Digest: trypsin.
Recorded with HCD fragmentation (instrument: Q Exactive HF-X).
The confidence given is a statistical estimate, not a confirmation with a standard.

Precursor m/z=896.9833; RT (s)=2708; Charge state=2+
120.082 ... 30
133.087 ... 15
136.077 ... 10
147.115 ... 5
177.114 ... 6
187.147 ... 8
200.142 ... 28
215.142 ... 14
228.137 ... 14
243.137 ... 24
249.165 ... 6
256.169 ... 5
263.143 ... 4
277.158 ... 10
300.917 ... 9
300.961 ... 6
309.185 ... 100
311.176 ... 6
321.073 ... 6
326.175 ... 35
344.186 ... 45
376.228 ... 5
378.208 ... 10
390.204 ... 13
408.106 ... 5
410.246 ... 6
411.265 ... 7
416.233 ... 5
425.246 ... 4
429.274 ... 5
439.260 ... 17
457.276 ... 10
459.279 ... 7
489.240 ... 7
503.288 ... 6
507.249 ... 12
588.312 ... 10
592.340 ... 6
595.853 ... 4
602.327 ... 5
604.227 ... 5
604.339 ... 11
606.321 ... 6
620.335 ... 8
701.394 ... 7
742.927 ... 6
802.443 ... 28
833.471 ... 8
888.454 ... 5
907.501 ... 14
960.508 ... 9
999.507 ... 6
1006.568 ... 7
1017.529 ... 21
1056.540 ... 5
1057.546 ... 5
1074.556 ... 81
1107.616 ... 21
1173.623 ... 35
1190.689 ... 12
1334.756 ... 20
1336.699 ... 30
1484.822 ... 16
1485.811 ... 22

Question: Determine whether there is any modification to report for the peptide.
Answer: No, nothing to report.

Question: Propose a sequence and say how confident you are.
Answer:
1) IETIYVGGGTPTTLNEK (prob. 99%)

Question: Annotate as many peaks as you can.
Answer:
* 1074.556 = y11
* 344.186 = b3
* 326.175 = b3-H2O
* 1173.623 = y12
* 1336.699 = y13
* 802.443 = y7
* 200.142 = LN-CO internal
* 243.137 = b2
* 1017.529 = y10
* 439.260 = b4-H2O
* 215.142 = a2
* 228.137 = LN internal
* 390.204 = y3
* 507.249 = ETIY internal
* 604.339 = y5
* 378.208 = TIY internal
* 277.158 = IY internal
* 457.276 = b4
* 136.077 = Imm-Y
* 960.508 = y9
* 620.335 = b5
* 701.394 = b6-H2O
* 592.340 = a5
* 999.507 = y10-H2O
* 503.288 = y4
* 249.165 = IY-CO internal
* 602.327 = b5-H2O
* 888.454 = parent-NH3^2
* 429.274 = a4
* 1057.546 = y11-NH3
* 376.228 = IYV internal
* 147.115 = y1
* 1056.540 = y11-H2O
* 263.143 = YV internal

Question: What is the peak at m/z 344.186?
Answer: The peak at m/z 344.186 is assigned to b3, which represents the first 3 residues (IET), charge 1+.